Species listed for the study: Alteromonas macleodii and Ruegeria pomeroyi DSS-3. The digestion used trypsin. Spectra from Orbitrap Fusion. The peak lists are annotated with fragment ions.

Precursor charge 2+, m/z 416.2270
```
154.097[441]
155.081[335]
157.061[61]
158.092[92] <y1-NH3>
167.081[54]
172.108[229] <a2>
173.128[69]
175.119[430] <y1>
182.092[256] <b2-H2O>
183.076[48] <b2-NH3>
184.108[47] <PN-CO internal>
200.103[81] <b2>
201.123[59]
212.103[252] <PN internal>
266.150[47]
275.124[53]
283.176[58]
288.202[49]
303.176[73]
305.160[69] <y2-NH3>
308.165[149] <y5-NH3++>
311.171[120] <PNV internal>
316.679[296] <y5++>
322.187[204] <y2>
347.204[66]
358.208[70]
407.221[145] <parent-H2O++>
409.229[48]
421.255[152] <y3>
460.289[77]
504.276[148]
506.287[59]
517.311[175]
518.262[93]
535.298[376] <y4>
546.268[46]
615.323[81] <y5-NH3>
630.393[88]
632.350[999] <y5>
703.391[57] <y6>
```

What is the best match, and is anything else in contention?
#1 QAPNVFR - very high, 99%

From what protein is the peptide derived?
Tryptophan synthase beta chain (trpB, Q5LV94, Ruegeria pomeroyi), residues 153 to 159 (shared; other genes: 1).